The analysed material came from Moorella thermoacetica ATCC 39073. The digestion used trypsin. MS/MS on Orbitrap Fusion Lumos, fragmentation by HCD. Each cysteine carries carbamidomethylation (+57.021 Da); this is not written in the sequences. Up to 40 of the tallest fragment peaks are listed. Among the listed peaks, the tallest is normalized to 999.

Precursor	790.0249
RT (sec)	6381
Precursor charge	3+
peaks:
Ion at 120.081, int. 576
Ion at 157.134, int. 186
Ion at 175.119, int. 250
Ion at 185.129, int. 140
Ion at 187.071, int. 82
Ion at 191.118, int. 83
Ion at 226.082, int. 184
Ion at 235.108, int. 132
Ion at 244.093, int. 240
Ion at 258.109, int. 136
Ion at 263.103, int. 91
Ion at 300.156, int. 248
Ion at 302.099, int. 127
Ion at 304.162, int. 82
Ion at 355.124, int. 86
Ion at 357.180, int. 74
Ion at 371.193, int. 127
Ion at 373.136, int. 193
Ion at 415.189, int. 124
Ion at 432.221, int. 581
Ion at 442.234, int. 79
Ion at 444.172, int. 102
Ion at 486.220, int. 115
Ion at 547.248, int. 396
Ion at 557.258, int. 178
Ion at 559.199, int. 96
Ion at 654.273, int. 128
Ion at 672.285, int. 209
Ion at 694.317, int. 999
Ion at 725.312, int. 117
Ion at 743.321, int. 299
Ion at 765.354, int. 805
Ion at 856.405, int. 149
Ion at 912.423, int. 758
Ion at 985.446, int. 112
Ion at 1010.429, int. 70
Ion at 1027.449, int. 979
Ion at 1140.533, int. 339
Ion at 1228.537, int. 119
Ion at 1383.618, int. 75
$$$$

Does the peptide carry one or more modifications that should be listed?
No reportable modification.

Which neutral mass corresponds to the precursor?
The calculation (m/z − 1.00728) × 3 returns 2367.053 Da.

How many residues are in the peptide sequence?
It contains 21 residues.

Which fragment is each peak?
imm F at 120.081, a2 at 157.134, y1 at 175.119, b2 at 185.129, internal AD at 187.071, internal EN-H2O at 226.082, internal DF-CO at 235.108, internal EN at 244.093, internal QE at 258.109, internal DF at 263.103, b3 at 300.156, internal ADD at 302.099, y2 at 304.162, internal ENE-H2O at 355.124, internal LEN at 357.180, b4 at 371.193, internal ENE at 373.136, y3 at 432.221, b5 at 442.234, internal LENE at 486.220, y4 at 547.248, b6 at 557.258, b7-H2O at 654.273, b7 at 672.285, y5 at 694.317, b8-H2O at 725.312, b8 at 743.321, y6 at 765.354, b9 at 856.405, y7 at 912.423, b10 at 985.446, y8-NH3 at 1010.429, y8 at 1027.449, y9 at 1140.533, b12 at 1228.537, y11 at 1383.618

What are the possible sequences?
LADAADDALENELDFAFDQER [secure, 99%]

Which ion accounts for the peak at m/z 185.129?
The identity of the m/z 185.129 peak is b2: the first 2 residues (LA), charge 1+.